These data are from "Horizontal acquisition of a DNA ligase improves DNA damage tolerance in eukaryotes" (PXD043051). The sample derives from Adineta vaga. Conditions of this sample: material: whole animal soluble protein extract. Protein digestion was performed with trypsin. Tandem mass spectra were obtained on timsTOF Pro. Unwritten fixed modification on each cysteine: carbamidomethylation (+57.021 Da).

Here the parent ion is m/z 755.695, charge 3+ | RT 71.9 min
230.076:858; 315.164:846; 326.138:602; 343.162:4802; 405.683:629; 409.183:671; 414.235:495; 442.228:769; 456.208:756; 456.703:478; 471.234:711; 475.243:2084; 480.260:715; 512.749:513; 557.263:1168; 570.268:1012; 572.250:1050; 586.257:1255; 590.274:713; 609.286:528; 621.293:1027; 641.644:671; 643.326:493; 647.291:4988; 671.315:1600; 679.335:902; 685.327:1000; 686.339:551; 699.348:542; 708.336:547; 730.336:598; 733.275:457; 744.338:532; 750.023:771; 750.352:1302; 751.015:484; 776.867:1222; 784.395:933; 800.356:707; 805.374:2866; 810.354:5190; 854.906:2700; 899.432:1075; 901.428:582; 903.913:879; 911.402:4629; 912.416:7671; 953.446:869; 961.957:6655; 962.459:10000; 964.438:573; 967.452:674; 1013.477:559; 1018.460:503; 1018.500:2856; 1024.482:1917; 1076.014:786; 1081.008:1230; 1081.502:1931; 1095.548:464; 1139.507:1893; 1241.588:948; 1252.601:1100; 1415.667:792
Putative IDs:
1. NDIVDVGHYLDLTYGDHYR, probability 99%
Mods: none; Formula: C101H145N27O33; Share of listed intensity explained: 83%; Backbone bonds with an ion: 17 of 18
Assigned peaks: 230.08: b2; 315.16: a3; 326.14: b3-NH3; 343.16: b3; 405.68: y6++; 409.18: internal DVGH; 414.24: a4; 442.23: b4; 456.21: y7++; 471.23: internal GHYL; 475.24: y3; 512.75: y8++; 557.26: b5; 570.27: y9++; 572.25: y4-H2O; 590.27: y4; 621.29: b11++; 641.64: y16+++; 647.29: y5; 679.34: y17+++; 708.34: y11++; 750.02: parent-NH3+++; 750.35: parent-NH3+++ M+1; 776.87: y12++; 805.37: y13++; 810.35: y6; 854.91: y14++; 903.91: y15-NH3++; 911.40: y7; 912.42: y15++; 953.45: y16-NH3++; 961.96: y16++; 962.46: y16++ M+1; 964.44: b17++; 1013.48: b9; 1018.50: y17++; 1024.48: y8; 1076.01: y18++; 1139.51: y9; 1241.59: b11; 1252.60: y10; 1415.67: y11